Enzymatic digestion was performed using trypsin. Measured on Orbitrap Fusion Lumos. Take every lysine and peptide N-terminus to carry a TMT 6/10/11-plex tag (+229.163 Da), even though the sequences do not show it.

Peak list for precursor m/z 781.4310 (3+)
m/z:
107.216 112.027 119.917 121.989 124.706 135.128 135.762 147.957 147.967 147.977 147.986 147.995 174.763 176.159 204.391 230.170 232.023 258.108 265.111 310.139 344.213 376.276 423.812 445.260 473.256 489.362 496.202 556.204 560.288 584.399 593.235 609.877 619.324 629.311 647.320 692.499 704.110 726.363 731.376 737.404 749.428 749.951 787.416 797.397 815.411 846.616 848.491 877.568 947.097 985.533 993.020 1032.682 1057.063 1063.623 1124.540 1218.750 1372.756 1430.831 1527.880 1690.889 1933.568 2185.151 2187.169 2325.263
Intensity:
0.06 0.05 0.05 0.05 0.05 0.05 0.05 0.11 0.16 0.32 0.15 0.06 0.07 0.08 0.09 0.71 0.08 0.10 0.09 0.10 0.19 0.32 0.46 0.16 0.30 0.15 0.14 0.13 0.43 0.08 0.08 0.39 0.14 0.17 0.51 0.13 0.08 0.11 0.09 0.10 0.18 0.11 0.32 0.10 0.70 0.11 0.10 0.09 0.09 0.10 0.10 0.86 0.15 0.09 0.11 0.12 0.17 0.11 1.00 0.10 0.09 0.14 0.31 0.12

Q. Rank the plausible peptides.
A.
- NESSPAPPDADADKLK	99%

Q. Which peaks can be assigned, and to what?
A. [(376.276, "y1"), (489.362, "y2"), (846.616, "y3"), (423.812, "y3(2+)"), (1032.682, "y5"), (1218.750, "y7"), (609.877, "y7(2+)"), (1430.831, "y9"), (1527.880, "y10"), (848.491, "y12(2+)"), (344.213, "b1"), (473.256, "b2"), (560.288, "b3"), (647.320, "b4"), (815.411, "b6"), (1124.540, "b9"), (629.311, "b4-18"), (726.363, "b5-18"), (797.397, "b6-18"), (445.260, "a2"), (619.324, "a4"), (787.416, "a6"), (258.108, "int ADA"), (310.139, "int PPD"), (496.202, "int PPDAD"), (230.170, "cleaved tag")]

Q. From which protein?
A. Nonsense-mediated mRNA decay factor SMG8 (SMG8, A0A8C0MJW9), residues 665 to 680.

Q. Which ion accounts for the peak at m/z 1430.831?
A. The signal at m/z 1430.831 is annotated y9: the last 9 residues (PDADADKLK), charge 1+.

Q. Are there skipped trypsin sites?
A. The count is 1, after K14.